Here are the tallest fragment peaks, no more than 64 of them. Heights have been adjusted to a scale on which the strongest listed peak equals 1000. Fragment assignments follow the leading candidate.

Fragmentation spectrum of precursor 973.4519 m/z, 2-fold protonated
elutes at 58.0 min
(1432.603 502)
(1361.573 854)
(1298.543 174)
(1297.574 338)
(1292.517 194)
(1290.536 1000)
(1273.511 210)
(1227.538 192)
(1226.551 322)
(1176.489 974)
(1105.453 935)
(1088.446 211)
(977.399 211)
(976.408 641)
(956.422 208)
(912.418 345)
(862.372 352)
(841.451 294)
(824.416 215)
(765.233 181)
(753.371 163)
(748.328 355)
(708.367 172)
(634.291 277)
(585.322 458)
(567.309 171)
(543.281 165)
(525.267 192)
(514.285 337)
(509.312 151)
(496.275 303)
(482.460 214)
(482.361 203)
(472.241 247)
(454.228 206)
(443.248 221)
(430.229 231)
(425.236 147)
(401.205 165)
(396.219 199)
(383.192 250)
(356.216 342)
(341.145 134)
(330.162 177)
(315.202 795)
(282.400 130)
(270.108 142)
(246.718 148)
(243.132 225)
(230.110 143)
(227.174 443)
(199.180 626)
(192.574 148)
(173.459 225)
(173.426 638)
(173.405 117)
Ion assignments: 1290.536 [y12], 1176.489 [y11], 1105.453 [y10], 1361.573 [y13], 315.202 [y3], 976.408 [y9], 199.180 [a2], 1432.603 [y14], 585.322 [b6], 227.174 [b2], 748.328 [y7], 862.372 [y8], 912.418 [y9-CH4SO], 356.216 [b3], 1297.574 [y13-CH4SO], 514.285 [b5], 496.275 [b5-H2O], 634.291 [y6], 430.229 [y4], 243.132 [int(LE)], 443.248 [b4], 824.416 [b9-NH3], 1273.511 [y12-NH3], 330.162 [int(LES)], 567.309 [b6-H2O], 753.371 [b8-NH3], 425.236 [b4-H2O]
Putative peptide: LLESAAANAENNNGM(+15.99)DPAK
Estimated confidence: secure, 99%
Other candidates: none
Share of listed intensity explained: 66%
Measured neutral mass: 1944.889 Da
Stretches of unproven order: G14-M15, P17-K19

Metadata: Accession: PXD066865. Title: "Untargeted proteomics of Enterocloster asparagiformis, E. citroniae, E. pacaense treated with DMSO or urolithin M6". Recorded for this sample: material: cell lysate; treatment: vehicle (DMSO); time: 4 h. Enzyme: trypsin. Recorded on Orbitrap Fusion.